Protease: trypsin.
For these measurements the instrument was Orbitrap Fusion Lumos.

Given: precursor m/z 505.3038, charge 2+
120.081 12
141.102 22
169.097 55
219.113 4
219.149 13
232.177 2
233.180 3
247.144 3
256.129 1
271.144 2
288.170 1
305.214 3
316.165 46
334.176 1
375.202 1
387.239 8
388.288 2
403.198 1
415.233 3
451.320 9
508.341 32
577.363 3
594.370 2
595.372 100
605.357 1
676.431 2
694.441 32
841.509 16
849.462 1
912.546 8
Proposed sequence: APFVSGK[+304.2071]
How sure: high, 95%
Calculated monoisotopic mass: 1008.5929 Da | Taxon: Bdellovibrio bacteriovorus | Observed mass: 1008.593 Da
Peak annotations:
- 120.08: imm. F
- 141.10: a2
- 169.10: b2
- 219.15: int(FV-CO)
- 247.14: int(FV)
- 288.17: a3
- 305.21: tag ion
- 316.17: b3
- 334.18: int(FVS)
- 387.24: a4
- 415.23: b4
- 451.32: y1
- 508.34: y2
- 577.36: y3-H2O
- 595.37: y3
- 676.43: y4-H2O
- 694.44: y4
- 841.51: y5